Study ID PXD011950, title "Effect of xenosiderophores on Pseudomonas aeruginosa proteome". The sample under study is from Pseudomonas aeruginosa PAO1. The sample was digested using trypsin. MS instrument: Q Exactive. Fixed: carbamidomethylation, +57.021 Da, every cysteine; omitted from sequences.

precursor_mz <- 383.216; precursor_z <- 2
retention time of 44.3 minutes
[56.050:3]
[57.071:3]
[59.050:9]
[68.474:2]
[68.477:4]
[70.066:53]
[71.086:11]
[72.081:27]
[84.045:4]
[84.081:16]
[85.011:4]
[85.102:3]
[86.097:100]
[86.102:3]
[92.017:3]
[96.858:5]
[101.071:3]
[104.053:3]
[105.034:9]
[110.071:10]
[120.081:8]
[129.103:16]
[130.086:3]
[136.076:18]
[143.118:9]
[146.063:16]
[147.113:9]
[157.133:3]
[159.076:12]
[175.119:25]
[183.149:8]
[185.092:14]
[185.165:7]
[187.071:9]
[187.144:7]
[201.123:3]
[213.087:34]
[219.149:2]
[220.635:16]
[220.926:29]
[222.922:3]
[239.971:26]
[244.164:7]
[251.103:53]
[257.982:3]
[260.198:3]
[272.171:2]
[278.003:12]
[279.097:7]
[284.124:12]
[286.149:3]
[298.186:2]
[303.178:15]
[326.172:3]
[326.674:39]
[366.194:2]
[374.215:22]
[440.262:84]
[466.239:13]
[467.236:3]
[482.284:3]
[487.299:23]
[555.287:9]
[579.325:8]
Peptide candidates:
#1 LPDPAPR (confidence 98%)
Monoisotopic mass: 764.4181 Da | Matched intensity: 48% | Bond coverage: 5 of 6 | Residues the ladder does not order: P4-A5
Fragment matches:
imm P	70.066
imm L/I	86.097
y1	175.119
a2	183.149
int(PD-CO)	185.092
int(PD)	213.087
y4(2+)	220.635
y2	272.171
int(DPA)	284.124
b3	326.172
y6(2+)	326.674
precursor-H2O(2+)	374.215
y4	440.262
y5	555.287